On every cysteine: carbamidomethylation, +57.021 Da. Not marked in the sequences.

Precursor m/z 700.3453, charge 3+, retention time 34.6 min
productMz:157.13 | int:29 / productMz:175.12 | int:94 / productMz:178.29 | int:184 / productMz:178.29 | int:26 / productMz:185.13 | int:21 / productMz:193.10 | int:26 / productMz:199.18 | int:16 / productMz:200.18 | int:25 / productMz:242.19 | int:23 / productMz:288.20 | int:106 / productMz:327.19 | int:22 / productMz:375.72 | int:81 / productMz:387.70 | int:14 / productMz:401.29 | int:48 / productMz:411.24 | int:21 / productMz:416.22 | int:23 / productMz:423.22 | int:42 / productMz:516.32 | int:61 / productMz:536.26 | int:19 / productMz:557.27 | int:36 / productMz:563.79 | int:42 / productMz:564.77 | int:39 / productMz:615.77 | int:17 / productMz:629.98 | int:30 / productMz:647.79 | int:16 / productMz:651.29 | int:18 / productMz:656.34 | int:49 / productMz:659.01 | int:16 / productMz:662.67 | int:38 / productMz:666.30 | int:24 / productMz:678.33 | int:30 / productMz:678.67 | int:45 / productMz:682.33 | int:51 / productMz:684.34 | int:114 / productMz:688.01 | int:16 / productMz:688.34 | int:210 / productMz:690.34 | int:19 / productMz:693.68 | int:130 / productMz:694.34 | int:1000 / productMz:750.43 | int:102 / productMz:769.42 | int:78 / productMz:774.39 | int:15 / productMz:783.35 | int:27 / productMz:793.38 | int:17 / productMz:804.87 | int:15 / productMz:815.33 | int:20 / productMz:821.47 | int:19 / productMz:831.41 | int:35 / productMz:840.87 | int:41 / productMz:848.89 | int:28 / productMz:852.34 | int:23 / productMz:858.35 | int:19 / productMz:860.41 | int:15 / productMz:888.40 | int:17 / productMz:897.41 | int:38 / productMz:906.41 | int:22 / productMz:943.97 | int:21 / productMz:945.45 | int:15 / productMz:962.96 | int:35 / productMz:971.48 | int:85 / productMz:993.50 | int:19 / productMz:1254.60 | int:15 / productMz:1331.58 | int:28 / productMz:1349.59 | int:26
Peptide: VERGDVISDGPEAPHDILR and an aluminium ion in place of three protons (+23.958 Da), position not fixed by the fragments (0.90)
Protein match: DNA-directed RNA polymerase subunit beta' (rpoC, P0A8T8); Precursor neutral mass: 2098.014 Da
Assignments: {"175.12": "y1", "288.20": "y2", "327.19": "y5++", "375.72": "y6++", "401.29": "y3", "411.24": "y7++", "516.32": "y4", "536.26": "y9++", "557.27": "b5", "564.77": "y10++", "656.34": "b6", "666.30": "b13-H2O++", "694.34": "parent-H2O+++", "750.43": "y6", "769.42": "b7", "783.35": "b15-H2O++", "821.47": "y7", "840.87": "b16-H2O++", "897.41": "b17-H2O++", "906.41": "b17++", "962.96": "b18++", "971.48": "b9", "1331.58": "b13-H2O", "1349.59": "b13"}

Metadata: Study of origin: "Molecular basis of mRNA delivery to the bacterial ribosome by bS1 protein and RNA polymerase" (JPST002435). Species: Escherichia coli. Sample conditions: fraction: peptide SEC fraction 8. Protein digestion was performed with trypsin. Instrument: Orbitrap Fusion Lumos; fragmentation: HCD.